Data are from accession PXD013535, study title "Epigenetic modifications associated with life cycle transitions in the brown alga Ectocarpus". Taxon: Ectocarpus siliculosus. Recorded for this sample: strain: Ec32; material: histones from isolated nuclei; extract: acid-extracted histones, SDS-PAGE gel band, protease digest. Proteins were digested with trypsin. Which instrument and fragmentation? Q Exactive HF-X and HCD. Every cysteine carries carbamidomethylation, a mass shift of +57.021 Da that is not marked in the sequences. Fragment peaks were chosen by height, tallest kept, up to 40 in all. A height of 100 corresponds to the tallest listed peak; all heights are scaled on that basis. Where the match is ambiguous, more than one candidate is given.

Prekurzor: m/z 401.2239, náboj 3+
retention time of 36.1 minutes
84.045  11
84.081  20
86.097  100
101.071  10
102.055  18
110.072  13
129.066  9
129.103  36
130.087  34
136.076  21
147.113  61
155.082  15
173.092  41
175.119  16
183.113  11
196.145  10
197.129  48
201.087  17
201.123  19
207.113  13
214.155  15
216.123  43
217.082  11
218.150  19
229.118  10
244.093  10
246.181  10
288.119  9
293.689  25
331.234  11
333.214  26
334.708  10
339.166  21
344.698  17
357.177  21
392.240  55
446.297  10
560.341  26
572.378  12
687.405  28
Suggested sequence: AEAYVHVTAIK
Confidence: 90%
Mods: none | Formula: C55H88N14O16 | Monoisotopic mass: 1200.6503 Da | From protein: inositol-phosphate phosphatase (Esi_0006_0139, D8LQJ2) | Position in protein: 295-305 | Precursor neutral mass: 1200.650 Da | Residues the ladder does not order: A1-E2, A3-V5, H6-T8, A9-I10
Ion assignments:
| m/z | ion |
|---|---|
| 84.045 | Imm-E-18 |
| 84.081 | Imm-K-17 |
| 86.097 | Imm-L/I |
| 102.055 | Imm-E |
| 110.072 | Imm-H |
| 129.103 | y1-18 |
| 130.087 | y1-17 |
| 136.076 | Imm-Y |
| 147.113 | y1 |
| 173.092 | a2 |
| 201.087 | b2 |
| 331.234 | y3 |
| 334.708 | y6^2 |